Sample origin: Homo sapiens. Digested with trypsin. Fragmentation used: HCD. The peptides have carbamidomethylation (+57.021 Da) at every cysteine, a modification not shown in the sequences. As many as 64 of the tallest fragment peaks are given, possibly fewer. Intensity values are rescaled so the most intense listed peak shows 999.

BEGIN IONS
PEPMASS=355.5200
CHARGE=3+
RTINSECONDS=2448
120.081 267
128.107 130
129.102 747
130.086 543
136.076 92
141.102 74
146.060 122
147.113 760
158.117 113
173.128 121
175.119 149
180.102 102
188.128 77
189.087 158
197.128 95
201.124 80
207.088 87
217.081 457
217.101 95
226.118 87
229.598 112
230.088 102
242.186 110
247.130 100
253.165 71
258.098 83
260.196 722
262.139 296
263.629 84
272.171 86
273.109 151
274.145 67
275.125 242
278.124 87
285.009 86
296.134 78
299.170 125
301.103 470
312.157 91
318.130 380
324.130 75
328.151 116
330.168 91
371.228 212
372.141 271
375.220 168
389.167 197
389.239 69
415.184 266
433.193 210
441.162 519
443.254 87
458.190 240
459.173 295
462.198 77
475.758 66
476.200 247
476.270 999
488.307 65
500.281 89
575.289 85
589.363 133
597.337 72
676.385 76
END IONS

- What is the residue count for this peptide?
  9 residues long.

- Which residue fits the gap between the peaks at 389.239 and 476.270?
  Between the peaks lies a gap of 87.031, matching serine (S), for which the residue mass is 87.032.

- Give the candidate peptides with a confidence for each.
  (+43.01)-HHASISELK, near certain

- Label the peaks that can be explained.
  147.113,y1
260.196,y2
389.239,y3
476.270,y4
676.385,y6
318.130,b2
389.167,b3
476.200,b4
129.102,y1-H2O
130.086,y1-NH3
242.186,y2-H2O
371.228,y3-H2O
458.190,b4-H2O
229.598,b4-H2O++
278.124,int HAS-H2O
296.134,int HAS
312.157,int ISE-H2O
330.168,int ISE

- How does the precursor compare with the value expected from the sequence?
  Taking 355.5210 as the calculated m/z, the error equals -2.7 ppm.

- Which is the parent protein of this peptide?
  Protein 4.1 (EPB41, P11171), residues 681 to 689.